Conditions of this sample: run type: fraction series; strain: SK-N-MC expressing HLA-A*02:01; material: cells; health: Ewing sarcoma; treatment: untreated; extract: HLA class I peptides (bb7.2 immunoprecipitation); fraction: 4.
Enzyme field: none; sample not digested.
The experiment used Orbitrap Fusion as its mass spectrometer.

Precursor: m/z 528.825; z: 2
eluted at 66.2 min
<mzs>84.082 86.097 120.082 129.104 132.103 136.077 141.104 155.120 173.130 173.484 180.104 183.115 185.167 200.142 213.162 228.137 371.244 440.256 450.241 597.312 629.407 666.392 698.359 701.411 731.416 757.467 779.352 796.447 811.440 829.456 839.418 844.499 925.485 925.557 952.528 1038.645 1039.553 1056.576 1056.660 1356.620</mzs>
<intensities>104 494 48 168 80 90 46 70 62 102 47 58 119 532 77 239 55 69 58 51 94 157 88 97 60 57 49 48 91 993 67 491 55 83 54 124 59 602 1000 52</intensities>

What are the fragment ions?
132.103 → y1 +L
629.407 → y5
757.467 → y6 +Q
844.499 → y7 +S
213.162 → b2 +VL
925.557 → b8
185.167 → a2
1056.660 → precursor
86.097 → imm(L/I)

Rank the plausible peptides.
VLSQEIVRL (99%)

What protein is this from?
GRIP1-associated protein 1 (GRIPAP1, Q4V328), residues 815 to 823.

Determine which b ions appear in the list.
b2 and b8.

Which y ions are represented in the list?
y1, y5, y6 and y7.